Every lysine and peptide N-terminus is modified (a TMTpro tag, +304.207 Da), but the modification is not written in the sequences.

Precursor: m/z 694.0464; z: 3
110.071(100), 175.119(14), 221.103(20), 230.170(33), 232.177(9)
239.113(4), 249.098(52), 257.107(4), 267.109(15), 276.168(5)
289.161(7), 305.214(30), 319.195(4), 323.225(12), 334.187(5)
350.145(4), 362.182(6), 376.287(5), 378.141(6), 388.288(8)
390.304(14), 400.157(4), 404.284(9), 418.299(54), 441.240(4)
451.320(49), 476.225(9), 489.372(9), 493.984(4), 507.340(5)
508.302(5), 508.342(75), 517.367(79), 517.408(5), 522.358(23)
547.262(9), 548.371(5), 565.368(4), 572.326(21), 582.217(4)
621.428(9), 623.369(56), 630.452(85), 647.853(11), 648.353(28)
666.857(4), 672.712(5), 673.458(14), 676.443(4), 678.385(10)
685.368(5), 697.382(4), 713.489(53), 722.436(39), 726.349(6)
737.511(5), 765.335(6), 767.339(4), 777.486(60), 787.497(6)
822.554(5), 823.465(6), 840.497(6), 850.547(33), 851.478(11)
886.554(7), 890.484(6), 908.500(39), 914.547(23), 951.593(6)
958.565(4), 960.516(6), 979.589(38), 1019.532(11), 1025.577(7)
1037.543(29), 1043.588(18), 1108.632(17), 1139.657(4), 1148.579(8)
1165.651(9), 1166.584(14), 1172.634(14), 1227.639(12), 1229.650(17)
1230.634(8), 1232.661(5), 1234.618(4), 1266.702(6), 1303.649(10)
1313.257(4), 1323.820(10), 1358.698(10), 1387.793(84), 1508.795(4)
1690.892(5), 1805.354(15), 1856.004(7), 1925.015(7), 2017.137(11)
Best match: LVIM(ox)HEEGEVDGK
Probability correct: 99%
Mods: oxidation on M4
Molecular formula: C78[13C]14H152N18[15N]4O29S
Theoretical neutral mass: 2079.1167 Da
Intensity explained: 65%
Bonds covered: 12 of 12
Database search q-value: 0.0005
Peak labels: 451.320: y1, 508.342: y2, 623.369: y3, 722.436: y4, 851.478: y5, 908.500: y6, 1037.543: y7, 1166.584: y8, 1303.649: y9, 418.299: b1, 517.367: b2, 630.452: b3, 777.486: b4, 914.547: b5, 1043.588: b6, 1172.634: b7, 1229.650: b8, 1358.698: b9, 890.484: y6-H2O, 1019.532: y7-H2O, 1148.579: y8-H2O, 713.489: b4-CH4SO, 850.547: b5-CH4SO, 979.589: b6-CH4SO, 1025.577: b6-H2O, 1108.632: b7-CH4SO, 1165.651: b8-CH4SO, 1508.795: b11-CH4SO, 390.304: a1, 489.372: a2, 886.554: a5, 672.712: precursor-CH4SO^3+, 239.113: int. HE-CO, 249.098: int. HE-H2O, 267.109: int. HE, 110.071: imm. H, 305.214: cleaved tag

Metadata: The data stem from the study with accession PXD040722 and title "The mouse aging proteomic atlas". Sample organism: Mus musculus. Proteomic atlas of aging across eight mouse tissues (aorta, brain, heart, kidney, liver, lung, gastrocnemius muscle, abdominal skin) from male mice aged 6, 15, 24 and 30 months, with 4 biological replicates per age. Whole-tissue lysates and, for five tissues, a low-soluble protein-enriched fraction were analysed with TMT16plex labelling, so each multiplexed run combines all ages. Sample conditions: strain: C57BL/6J; genotype: wild type; mixed in run: ages 6, 15, 24 and 30 months. The proteins were cleaved with trypsin. Acquisition instrument: Orbitrap Fusion Lumos.